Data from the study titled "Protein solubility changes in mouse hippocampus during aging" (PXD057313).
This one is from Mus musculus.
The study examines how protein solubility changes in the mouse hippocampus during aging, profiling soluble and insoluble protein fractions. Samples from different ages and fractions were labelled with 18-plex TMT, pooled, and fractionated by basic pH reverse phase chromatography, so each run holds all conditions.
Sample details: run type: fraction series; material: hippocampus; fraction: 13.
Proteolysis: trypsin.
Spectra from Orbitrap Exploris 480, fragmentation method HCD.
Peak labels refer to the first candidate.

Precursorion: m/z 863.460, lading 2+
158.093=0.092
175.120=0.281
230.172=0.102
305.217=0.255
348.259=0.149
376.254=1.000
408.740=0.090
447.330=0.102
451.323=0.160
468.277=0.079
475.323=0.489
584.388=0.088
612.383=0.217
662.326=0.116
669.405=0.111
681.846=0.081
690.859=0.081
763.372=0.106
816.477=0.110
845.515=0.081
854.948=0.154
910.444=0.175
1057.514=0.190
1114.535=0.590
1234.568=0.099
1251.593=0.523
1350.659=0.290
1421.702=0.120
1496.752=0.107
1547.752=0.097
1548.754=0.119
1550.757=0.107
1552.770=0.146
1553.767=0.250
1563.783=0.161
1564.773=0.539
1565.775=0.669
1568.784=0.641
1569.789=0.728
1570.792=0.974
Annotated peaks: 158.093 y1-NH3, 175.120 y1, 305.217 intact tag, 348.259 a1, 376.254 b1, 447.330 a2, 475.323 b2, 584.388 a3, 612.383 b3, 662.326 y6, 669.405 b4, 681.846 b10-NH3^2+, 763.372 y7, 816.477 b5, 854.948 parent-NH3^2+, 910.444 y8, 1057.514 y9, 1114.535 y10, 1234.568 y11-NH3, 1251.593 y11, 1350.659 y12
Candidates:
1. (+304.21)-AVHGFFTSNNATR | very strong
Chemical formula: C70[13C]7H117N21[15N]2O22; Monoisotopic mass: 1724.8919 Da; Intensity explained: 50%; Cleavages seen: 8 of 12; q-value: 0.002; From protein: 26S proteasome non-ATPase regulatory subunit 3 (Psmd3, P14685); Protein's organism: Mus musculus